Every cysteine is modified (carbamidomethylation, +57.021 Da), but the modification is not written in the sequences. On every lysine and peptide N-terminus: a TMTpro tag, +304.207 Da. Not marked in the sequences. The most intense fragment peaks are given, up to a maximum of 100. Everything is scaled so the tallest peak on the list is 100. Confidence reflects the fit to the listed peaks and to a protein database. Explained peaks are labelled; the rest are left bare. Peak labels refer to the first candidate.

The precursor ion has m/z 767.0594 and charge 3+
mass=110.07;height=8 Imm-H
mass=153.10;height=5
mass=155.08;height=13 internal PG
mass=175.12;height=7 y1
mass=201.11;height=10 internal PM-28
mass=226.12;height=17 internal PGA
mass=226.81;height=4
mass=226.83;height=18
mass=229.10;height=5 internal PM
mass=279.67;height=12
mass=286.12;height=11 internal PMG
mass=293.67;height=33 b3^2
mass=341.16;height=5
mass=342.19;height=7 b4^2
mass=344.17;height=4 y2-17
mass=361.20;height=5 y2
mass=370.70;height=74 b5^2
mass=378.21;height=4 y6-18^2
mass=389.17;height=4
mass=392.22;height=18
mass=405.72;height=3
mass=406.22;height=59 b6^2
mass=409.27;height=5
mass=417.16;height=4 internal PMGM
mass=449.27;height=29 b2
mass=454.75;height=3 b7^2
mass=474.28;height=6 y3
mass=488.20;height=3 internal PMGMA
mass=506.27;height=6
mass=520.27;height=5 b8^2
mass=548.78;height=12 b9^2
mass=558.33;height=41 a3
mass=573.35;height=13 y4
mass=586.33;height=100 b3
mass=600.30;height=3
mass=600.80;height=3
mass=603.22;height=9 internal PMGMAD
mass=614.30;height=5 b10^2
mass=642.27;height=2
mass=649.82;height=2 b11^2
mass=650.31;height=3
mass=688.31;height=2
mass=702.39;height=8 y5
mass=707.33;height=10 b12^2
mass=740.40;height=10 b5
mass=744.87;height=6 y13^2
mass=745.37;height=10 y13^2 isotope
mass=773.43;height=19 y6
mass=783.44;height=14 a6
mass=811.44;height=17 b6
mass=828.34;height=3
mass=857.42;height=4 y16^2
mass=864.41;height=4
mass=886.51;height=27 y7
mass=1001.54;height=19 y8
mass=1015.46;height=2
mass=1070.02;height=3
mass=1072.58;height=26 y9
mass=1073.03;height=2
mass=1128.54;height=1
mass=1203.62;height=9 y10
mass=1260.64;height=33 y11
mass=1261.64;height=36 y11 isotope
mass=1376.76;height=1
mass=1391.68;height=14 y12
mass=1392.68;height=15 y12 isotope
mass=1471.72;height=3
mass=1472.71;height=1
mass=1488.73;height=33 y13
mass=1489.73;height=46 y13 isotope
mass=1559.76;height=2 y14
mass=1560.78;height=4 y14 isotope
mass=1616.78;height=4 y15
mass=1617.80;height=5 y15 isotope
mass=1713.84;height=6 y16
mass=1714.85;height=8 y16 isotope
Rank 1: SGHPGAPMGMADIAEVLWR
Estimated probability: 0.99
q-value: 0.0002

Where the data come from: Digested with trypsin. Instrument of acquisition: Orbitrap Fusion Lumos.